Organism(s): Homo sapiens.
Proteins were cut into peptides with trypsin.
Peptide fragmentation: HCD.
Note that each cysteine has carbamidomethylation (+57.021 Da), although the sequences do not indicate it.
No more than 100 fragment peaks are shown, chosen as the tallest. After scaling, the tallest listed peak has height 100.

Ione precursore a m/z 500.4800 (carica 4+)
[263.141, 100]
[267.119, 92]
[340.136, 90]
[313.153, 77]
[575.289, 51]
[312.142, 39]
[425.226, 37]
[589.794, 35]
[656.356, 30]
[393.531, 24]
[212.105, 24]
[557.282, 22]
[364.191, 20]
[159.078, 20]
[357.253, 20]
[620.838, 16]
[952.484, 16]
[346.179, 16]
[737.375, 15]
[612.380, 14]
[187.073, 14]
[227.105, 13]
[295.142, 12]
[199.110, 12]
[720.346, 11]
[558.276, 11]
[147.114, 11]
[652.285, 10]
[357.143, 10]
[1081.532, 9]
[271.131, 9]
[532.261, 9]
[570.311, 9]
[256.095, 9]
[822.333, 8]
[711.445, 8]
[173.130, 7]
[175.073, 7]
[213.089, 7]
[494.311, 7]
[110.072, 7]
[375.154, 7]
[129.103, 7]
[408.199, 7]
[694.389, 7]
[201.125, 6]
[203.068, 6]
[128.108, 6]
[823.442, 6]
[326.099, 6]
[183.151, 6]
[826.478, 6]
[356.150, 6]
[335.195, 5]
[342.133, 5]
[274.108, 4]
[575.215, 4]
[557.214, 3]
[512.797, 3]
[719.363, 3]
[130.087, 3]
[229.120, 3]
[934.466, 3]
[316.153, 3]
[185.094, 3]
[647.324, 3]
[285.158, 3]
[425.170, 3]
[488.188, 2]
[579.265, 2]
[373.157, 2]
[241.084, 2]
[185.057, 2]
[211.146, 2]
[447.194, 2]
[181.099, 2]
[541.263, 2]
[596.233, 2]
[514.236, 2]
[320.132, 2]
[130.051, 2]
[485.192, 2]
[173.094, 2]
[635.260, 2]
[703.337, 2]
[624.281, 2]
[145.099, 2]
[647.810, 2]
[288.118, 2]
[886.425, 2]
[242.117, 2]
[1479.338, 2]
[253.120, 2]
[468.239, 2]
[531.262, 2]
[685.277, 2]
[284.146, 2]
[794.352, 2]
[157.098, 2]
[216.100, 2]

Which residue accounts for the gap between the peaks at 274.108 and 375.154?
The interval measures 101.046 and matches threonine (T), residue mass 101.048.

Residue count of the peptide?
18 residues in total.

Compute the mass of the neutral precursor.
From (m/z − 1.00728) × 4 we get 1997.891 Da.

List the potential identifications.
DSATMSLDPEEEAEHPIK
Certainty: very high, 99%

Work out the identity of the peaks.
147.114 -> y1; 357.253 -> y3; 494.311 -> y4; 694.389 -> y6; 823.442 -> y7; 952.484 -> y8; 1081.532 -> y9; 541.263 -> y9(2+); 589.794 -> y10(2+); 393.531 -> y10(3+); 203.068 -> b2; 274.108 -> b3; 375.154 -> b4; 129.103 -> y1-18; 130.087 -> y1-17; 934.466 -> y8-18; 468.239 -> y8-17(2+); 532.261 -> y9-18(2+); 185.057 -> b2-18; 256.095 -> b3-18; 357.143 -> b4-18; 488.188 -> b5-18; 575.215 -> b6-18; 175.073 -> a2; 110.072 -> immonium H